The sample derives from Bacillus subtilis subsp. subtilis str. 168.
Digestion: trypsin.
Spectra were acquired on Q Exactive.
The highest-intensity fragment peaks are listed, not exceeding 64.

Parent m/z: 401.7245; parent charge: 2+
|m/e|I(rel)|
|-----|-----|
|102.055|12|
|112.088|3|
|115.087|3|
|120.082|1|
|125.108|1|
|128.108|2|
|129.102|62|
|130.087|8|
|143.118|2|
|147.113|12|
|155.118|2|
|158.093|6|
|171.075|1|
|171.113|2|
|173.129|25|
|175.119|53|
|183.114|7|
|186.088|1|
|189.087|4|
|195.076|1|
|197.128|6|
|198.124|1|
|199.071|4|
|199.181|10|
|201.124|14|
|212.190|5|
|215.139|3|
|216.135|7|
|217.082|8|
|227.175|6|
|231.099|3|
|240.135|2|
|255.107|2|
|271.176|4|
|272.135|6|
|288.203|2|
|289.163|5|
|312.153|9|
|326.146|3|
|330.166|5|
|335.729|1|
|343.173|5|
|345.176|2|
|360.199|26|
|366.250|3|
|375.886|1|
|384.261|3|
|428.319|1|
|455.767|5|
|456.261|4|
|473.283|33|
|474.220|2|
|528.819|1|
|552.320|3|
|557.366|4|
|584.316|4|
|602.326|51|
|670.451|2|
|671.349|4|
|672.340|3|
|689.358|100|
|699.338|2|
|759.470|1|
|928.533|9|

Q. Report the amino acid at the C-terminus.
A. R, arginine.

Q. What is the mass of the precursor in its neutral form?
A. A neutral mass of 801.434 Da follows from (m/z − 1.00728) × 2.

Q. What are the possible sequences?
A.
#1 ISEIANR | 99%

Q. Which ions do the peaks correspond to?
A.
- immonium E, 102.055
- immonium R-17, 112.088
- y1-17, 158.093
- a2, 173.129
- y1, 175.119
- b2-18, 183.114
- internal AN, 186.088
- internal SE-28, 189.087
- internal SE-18, 199.071
- b2, 201.124
- internal SE, 217.082
- y2-17, 272.135
- y2, 289.163
- b3-18, 312.153
- b3, 330.166
- y3-17, 343.173
- y3, 360.199
- y4-17, 456.261
- y4, 473.283
- y5-18, 584.316
- y5, 602.326
- y6-18, 671.349
- y6, 689.358

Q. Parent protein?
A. tRNA dimethylallyltransferase (miaA, O31795), residues 88 to 94.

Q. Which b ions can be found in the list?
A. b2 and b3.

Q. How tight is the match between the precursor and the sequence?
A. Calc. m/z 401.7245, error 0.0 ppm.

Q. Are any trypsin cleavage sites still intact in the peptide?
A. It has none.